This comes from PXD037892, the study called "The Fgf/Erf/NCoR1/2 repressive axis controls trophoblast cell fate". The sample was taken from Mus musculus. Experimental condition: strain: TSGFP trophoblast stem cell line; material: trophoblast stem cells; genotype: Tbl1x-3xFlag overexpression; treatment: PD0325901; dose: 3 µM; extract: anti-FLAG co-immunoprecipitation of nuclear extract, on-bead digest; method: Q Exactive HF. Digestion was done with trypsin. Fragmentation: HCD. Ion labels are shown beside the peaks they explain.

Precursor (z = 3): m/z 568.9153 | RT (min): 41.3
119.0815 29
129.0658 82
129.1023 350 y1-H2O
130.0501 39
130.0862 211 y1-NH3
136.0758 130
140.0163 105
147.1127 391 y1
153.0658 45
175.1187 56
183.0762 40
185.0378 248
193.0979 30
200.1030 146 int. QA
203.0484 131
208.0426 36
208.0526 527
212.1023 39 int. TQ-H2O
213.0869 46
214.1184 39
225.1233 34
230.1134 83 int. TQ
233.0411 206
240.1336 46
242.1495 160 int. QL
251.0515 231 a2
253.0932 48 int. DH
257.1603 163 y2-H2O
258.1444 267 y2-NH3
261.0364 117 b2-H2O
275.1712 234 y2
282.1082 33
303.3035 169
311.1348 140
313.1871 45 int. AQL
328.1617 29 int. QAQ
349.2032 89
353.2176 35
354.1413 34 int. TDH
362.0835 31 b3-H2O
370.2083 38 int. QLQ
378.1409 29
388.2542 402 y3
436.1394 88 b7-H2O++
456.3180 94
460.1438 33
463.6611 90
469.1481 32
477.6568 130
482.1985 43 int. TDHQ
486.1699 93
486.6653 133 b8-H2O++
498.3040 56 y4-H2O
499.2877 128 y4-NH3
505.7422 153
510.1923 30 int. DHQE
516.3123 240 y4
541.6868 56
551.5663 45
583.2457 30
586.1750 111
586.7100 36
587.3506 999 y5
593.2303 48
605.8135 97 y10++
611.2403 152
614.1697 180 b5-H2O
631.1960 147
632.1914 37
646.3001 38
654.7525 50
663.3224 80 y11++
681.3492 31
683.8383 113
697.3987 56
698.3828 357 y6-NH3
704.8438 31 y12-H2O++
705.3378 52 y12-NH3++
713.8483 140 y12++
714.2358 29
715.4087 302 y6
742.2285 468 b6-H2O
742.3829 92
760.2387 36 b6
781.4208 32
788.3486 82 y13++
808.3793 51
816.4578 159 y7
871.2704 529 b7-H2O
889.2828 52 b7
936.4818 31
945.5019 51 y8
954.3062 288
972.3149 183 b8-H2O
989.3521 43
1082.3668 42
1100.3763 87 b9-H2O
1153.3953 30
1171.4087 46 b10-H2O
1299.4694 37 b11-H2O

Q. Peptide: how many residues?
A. Its length is 14 residues.

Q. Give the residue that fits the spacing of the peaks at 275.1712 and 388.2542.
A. The gap comes to 113.0830. The residue that fits is leucine or isoleucine (L/I), residue mass 113.0841.

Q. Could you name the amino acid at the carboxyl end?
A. K, that is, lysine.

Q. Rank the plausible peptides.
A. EC(mmts)TDHQETQAQLQK
Assignment confidence: 0.99
Competing matches: n/a

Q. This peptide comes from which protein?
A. Protein diaphanous homolog 3 (Diaph3, Q9Z207), residues 498 to 511.

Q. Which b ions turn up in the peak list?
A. b6 and b7.

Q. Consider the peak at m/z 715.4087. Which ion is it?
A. The signal at m/z 715.4087 corresponds to y6, namely the last 6 residues (QAQLQK), charge 1+.